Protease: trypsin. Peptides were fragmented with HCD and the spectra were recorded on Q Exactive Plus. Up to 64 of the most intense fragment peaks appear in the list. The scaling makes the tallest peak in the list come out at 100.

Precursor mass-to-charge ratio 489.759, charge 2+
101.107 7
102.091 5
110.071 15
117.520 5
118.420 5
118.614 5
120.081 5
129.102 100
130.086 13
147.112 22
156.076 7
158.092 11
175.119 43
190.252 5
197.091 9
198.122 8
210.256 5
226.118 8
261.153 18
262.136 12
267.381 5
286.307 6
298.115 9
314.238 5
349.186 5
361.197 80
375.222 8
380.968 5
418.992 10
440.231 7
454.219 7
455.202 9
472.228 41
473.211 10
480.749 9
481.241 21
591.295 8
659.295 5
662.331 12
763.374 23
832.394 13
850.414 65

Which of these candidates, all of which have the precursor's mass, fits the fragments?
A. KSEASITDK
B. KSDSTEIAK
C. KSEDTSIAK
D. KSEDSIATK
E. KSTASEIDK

Choose E, KSTASEIDK. The b and y ions that match come to 5 for A, 4 for B, 4 for C, 4 for D and 8 for E.

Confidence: 99%
Peaks accounted for: 147.112 y1, 262.136 y2, 375.222 y3, 591.295 y5, 662.331 y6, 763.374 y7, 850.414 y8, 832.394 b8, 129.102 y1-H2O, 130.086 y1-NH3, 198.122 b2-H2O, 101.107 a1, 480.749 parent-H2O++, 481.241 parent-NH3++